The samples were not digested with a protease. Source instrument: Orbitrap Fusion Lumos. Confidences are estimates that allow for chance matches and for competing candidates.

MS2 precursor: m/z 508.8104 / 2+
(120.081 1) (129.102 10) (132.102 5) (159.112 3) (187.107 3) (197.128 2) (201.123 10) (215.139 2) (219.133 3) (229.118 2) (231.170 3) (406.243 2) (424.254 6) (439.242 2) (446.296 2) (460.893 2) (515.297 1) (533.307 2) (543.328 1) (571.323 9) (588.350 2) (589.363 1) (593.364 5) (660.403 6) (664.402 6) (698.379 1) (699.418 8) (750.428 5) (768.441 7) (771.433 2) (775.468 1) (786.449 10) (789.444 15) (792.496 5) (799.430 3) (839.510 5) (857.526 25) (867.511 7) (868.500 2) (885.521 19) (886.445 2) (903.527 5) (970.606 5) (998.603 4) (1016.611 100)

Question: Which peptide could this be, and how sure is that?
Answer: [Gln->pyro-Glu]-QLKAFKSVL - 0.99

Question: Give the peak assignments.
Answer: 132.102 -> y_1+, 231.170 -> y_2+, 446.296 -> y_4+, 593.364 -> y_5+, 664.402 -> y_6+, 792.496 -> y_7+, 424.254 -> b_4+, 571.323 -> b_5+, 699.418 -> b_6+, 786.449 -> b_7+, 885.521 -> b_8+, 215.139 -> y_4-NH3++, 775.468 -> y_7-NH3+, 406.243 -> b_4-H2O+, 768.441 -> b_7-H2O+, 867.511 -> b_8-H2O+, 197.128 -> a_2+, 543.328 -> a_5+, 857.526 -> a_8+, 1016.611 -> precursor+, 120.081 -> imm F

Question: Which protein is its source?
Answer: Transcriptional regulator ATRX (ATRX, P46100), residues 391 to 399.

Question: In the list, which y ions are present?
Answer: y1, y2, y4, y5, y6 and y7.